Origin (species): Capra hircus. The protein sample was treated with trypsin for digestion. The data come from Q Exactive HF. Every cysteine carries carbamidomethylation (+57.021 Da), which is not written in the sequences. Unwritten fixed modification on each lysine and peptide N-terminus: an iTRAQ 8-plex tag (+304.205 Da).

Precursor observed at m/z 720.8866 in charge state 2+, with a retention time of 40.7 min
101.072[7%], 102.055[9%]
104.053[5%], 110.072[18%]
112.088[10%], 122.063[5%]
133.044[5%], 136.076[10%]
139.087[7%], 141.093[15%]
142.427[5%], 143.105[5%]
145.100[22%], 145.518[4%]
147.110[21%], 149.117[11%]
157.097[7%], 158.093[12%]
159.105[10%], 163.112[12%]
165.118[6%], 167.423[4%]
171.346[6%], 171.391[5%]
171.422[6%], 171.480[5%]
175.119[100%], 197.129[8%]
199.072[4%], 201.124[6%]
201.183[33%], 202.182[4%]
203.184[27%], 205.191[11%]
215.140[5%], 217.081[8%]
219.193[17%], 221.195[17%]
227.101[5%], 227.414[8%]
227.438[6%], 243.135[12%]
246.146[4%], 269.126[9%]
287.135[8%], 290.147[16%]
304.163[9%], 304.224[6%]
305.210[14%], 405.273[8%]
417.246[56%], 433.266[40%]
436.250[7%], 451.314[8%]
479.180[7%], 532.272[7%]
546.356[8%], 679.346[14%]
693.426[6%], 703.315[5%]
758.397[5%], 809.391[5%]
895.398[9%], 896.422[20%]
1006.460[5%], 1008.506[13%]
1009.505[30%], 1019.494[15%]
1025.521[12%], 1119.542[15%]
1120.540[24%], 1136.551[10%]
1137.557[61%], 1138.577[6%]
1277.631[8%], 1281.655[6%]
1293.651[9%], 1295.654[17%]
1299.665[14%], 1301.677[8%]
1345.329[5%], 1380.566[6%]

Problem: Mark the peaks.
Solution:
* 175.119 = y1
* 304.163 = y2
* 417.246 = y3
* 532.272 = y4
* 679.346 = y5
* 895.398 = y7
* 1008.506 = y8
* 433.266 = b1
* 546.356 = b2
* 158.093 = y1-NH3
* 287.135 = y2-NH3
* 405.273 = a1
* 479.180 = internal SEFD
* 101.072 = imm Q
* 102.055 = imm E
* 112.088 = imm R-NH3
* 305.210 = cleaved tag

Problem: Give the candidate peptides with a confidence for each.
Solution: QLSEFDIER
Confidence: confident
Not ruled out: n/a

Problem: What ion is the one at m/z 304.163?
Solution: The annotation at m/z 304.163 is y2, which stands for the last 2 residues (ER), charge 1+.